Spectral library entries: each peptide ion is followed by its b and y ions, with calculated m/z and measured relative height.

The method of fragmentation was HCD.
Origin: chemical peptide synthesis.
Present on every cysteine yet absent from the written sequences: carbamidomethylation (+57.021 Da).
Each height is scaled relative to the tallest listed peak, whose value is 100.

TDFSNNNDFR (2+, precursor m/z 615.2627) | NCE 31
[175.119, 10] = y1
[217.082, 55] = b2
[322.187, 58] = y2
[364.150, 8] = b3
[390.175, 3] = y6^2
[433.691, 3] = y7^2
[437.214, 9] = y3
[451.182, 2] = b4
[507.225, 7] = y8^2
[551.257, 14] = y4
[565.225, 1] = b5
[665.300, 26] = y5
[679.268, 1] = b6
[779.343, 49] = y6
[866.375, 100] = y7
[1013.444, 50] = y8
[1128.470, 7] = y9

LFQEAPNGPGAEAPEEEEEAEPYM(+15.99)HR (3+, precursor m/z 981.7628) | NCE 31
[175.119, 22] = y1
[230.110, 8] = y3^2
[261.160, 27] = b2
[312.178, 15] = y2
[360.168, 17] = y5^2
[389.218, 38] = b3
[459.213, 10] = y3
[460.208, 2] = y7^2
[518.261, 25] = b4
[524.729, 2] = y8^2
[589.298, 21] = b5
[622.277, 5] = y4
[686.351, 2] = b6
[718.293, 2] = y11^2
[719.329, 100] = y5
[831.341, 19] = y13^2
[848.372, 22] = y6
[857.415, 6] = b8
[866.860, 8] = y14^2
[919.409, 23] = y7
[931.381, 3] = y15^2
[1043.937, 18] = y18^2
[1048.452, 14] = y8
[1072.447, 19] = y19^2
[1129.469, 5] = y20^2
[1177.995, 61] = y21^2
[1211.569, 2] = b12
[1213.514, 10] = y22^2
[1282.606, 4] = b13
[1306.537, 9] = y10
[1435.579, 6] = y11
[1564.622, 3] = y12
[1661.675, 31] = y13
[1732.712, 9] = y14
[1861.755, 3] = y15

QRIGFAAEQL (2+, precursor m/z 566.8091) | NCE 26
[132.102, 17] = y1
[260.160, 31] = y2
[285.167, 9] = b2
[337.193, 6] = b6^2
[372.711, 14] = b7^2
[389.203, 6] = y3
[398.251, 6] = b3
[437.233, 41] = b8^2
[455.272, 3] = b4
[460.240, 3] = y4
[501.262, 30] = b9^2
[531.277, 3] = y5
[602.341, 18] = b5
[673.378, 43] = b6
[678.346, 1] = y6
[735.367, 1] = y7
[744.415, 78] = b7
[848.451, 2] = y8
[873.458, 100] = b8
[1001.516, 17] = b9

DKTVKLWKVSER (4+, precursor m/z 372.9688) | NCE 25
[175.119, 11] = y1
[196.100, 3] = y3^2
[244.129, 14] = b2
[245.635, 9] = y4^2
[286.674, 3] = b5^2
[304.162, 9] = y2
[306.512, 16] = y7^3
[309.682, 7] = y5^2
[333.871, 4] = b8^3
[343.216, 5] = b6^2
[345.177, 11] = b3
[349.210, 8] = y8^3
[366.894, 15] = b9^3
[382.233, 5] = y9^3
[391.194, 100] = y3
[402.722, 49] = y6^2
[415.915, 54] = y10^3
[436.255, 3] = b7^2
[444.245, 14] = b4
[458.614, 11] = y11^3
[459.264, 53] = y7^2
[490.262, 58] = y4
[500.303, 11] = b8^2
[523.311, 30] = y8^2
[572.340, 5] = b5
[572.846, 6] = y9^2
[618.357, 28] = y5
[623.369, 3] = y10^2
[685.424, 2] = b6
[804.436, 9] = y6
[871.504, 3] = b7
[917.520, 2] = y7

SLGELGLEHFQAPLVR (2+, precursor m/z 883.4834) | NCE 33
[175.119, 51] = y1
[201.123, 36] = b2
[258.145, 32] = b3
[274.187, 6] = y2
[387.187, 45] = b4
[387.271, 3] = y3
[484.324, 60] = y4
[500.271, 10] = b5
[548.799, 6] = y9^2
[555.361, 58] = y5
[557.293, 10] = b6
[605.341, 8] = y10^2
[633.851, 45] = y11^2
[641.825, 2] = b12^2
[670.377, 9] = b7
[683.420, 53] = y6
[690.393, 47] = y12^2
[754.915, 10] = y13^2
[783.425, 53] = y14^2
[799.420, 7] = b8
[830.488, 85] = y7
[839.967, 5] = y15^2
[936.479, 23] = b9
[967.547, 100] = y8
[1083.547, 13] = b10
[1096.590, 78] = y9
[1209.674, 21] = y10
[1211.605, 16] = b11
[1266.695, 80] = y11
[1282.643, 17] = b12
[1379.779, 24] = y12
[1508.822, 3] = y13
[1565.844, 10] = y14
[1591.848, 4] = b15

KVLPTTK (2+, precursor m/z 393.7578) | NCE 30
[147.113, 54] = y1
[248.160, 19] = y2
[349.208, 12] = y3
[446.261, 100] = y4
[559.345, 97] = y5
[658.413, 63] = y6

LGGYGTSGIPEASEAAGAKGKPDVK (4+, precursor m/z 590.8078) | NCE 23
[147.113, 1] = y1
[171.113, 1] = b2
[228.134, 1] = b3
[246.181, 5] = y2
[391.198, 1] = b4
[419.898, 1] = y13^3
[443.577, 1] = y14^3
[448.219, 1] = b5
[450.269, 1] = y9^2
[458.261, 1] = y4
[485.788, 1] = y10^2
[518.942, 100] = y16^3
[521.306, 1] = y11^2
[549.267, 1] = b6
[556.637, 1] = y17^3
[585.828, 1] = y12^2
[604.655, 1] = y19^3
[629.344, 3] = y13^2
[636.299, 1] = b7
[638.337, 1] = y20^3
[643.377, 1] = y6
[664.862, 5] = y14^2
[667.341, 1] = b22^3
[693.320, 12] = b8
[705.683, 1] = b23^3
[711.699, 1] = y22^3
[729.383, 3] = y15^2
[730.706, 1] = y23^3
[749.713, 1] = y24^3
[777.910, 48] = y16^2
[806.404, 6] = b9
[834.452, 1] = y17^2
[862.963, 1] = y18^2
[899.531, 1] = y9
[906.479, 1] = y19^2
[1032.500, 1] = b11
[1041.605, 1] = y11

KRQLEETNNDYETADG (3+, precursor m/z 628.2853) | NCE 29
[191.066, 63] = y2
[262.103, 8] = y3
[363.151, 4] = y4
[392.719, 1] = b6^2
[443.243, 1] = b7^2
[500.265, 4] = b8^2
[526.346, 3] = b4
[557.286, 10] = b9^2
[614.799, 100] = b10^2
[655.389, 5] = b5
[696.331, 39] = b11^2
[760.852, 60] = b12^2
[784.431, 6] = b6
[811.376, 24] = b13^2
[846.895, 17] = b14^2
[885.479, 4] = b7
[904.408, 4] = b15^2
[999.522, 2] = b8
[1113.565, 2] = b9
[1228.592, 6] = b10

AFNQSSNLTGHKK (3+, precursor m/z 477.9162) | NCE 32
[147.113, 16] = y1
[219.113, 46] = b2
[275.208, 18] = y2
[285.672, 5] = y5^2
[333.156, 6] = b3
[342.214, 3] = y6^2
[399.235, 6] = y7^2
[412.267, 10] = y3
[442.751, 15] = y8^2
[461.214, 2] = b4
[469.288, 31] = y4
[486.267, 41] = y9^2
[548.246, 2] = b5
[550.296, 26] = y10^2
[570.336, 56] = y5
[607.318, 100] = y11^2
[680.852, 15] = y12^2
[683.420, 22] = y6
[749.321, 2] = b7
[797.463, 19] = y7
[884.495, 31] = y8
[971.527, 71] = y9
[1099.585, 2] = y10

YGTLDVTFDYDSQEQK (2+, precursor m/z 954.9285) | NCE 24
[147.113, 4] = y1
[221.092, 4] = b2
[275.171, 5] = y2
[322.140, 26] = b3
[404.214, 5] = y3
[435.224, 6] = b4
[550.251, 30] = b5
[619.305, 13] = y5
[649.319, 16] = b6
[734.332, 13] = y6
[750.367, 9] = b7
[897.395, 13] = y7
[1012.422, 37] = y8
[1159.490, 49] = y9
[1260.538, 100] = y10
[1290.552, 6] = b11
[1359.606, 27] = y11
[1474.633, 33] = y12

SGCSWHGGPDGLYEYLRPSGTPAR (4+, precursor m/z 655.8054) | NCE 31
[145.061, 11] = b2
[175.119, 5] = y1
[305.091, 8] = b3
[343.209, 2] = y3
[373.209, 1] = y10^3
[421.236, 3] = y8^2
[470.577, 6] = y12^3
[477.778, 11] = y9^2
[521.196, 3] = b10^2
[549.707, 6] = b11^2
[559.309, 42] = y10^2
[597.972, 4] = y16^3
[606.249, 1] = b12^2
[616.979, 1] = y17^3
[623.831, 64] = y11^2
[681.673, 19] = y19^3
[685.363, 7] = y7
[705.362, 100] = y12^2
[715.262, 2] = b6
[743.699, 4] = y20^3
[761.904, 5] = y13^2
[772.710, 20] = y21^3
[790.415, 21] = y14^2
[826.054, 20] = y22^3
[829.305, 6] = b8
[845.061, 12] = y23^3
[847.928, 9] = y15^2
[896.455, 6] = y16^2
[924.966, 6] = y17^2
[953.476, 15] = y18^2
[1022.006, 3] = y19^2
[1041.384, 2] = b10
[1098.406, 9] = b11
[1211.490, 9] = b12

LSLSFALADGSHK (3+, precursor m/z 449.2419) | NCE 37
[147.113, 15] = y1
[201.123, 86] = b2
[284.172, 66] = y2
[314.207, 3] = b3
[364.190, 3] = y7^2
[371.204, 19] = y3
[399.709, 4] = y8^2
[428.225, 84] = y4
[543.252, 65] = y5
[614.289, 100] = y6
[619.345, 3] = b6
[727.373, 52] = y7
[798.410, 51] = y8
[945.479, 13] = y9
[1032.511, 22] = y10